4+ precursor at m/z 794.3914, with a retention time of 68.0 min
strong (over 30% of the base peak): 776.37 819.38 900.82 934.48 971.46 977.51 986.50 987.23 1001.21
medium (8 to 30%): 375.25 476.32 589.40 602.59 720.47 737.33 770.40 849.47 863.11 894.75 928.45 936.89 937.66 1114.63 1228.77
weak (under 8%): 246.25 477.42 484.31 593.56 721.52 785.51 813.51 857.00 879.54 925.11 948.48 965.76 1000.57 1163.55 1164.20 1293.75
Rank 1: STGTGKPM(ox)EITGTHTEIDVPSAVEMITEAR (confidence 90%)
Precursor mass error: +4.5 ppm
Intensity explained: 63%
Neutral mass: 3173.536 Da
Fragment assignments:
  375.25 y3 +EAR
  476.32 y4 +T
  589.40 y5 +I
  720.47 y6 +M
  849.47 y7 +E
  948.48 y8 +V
  602.59 y11 2+ +PSA
  776.37 b8
  879.54 b17 2+
  936.89 b18 2+ +D
  986.50 b19 2+ +V
  1163.55 b23 2+
  819.38 b24 3+ +E
  1293.75 b25 2+ +M
  863.11 b25 3+
  900.82 b26 3+ +I
  934.48 b27 3+ +T
  1001.21 b29 3+ +EA
  770.40 b23-H2O 3+ or b23-NH3 3+
  477.42 y4 M+1
  721.52 y6 M+1

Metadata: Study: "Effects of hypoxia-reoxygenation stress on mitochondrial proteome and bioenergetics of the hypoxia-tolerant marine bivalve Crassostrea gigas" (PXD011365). This one is from Magallana gigas. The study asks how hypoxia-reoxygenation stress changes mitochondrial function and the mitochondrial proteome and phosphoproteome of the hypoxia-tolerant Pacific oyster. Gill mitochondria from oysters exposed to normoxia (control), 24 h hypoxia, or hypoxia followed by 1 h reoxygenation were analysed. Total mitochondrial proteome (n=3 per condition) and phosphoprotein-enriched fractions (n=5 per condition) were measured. Experimental condition: material: gill mitochondria. Proteolytic enzyme: trypsin. Fragmented using CID. The fragment scans are low resolution (about ±0.5 m/z).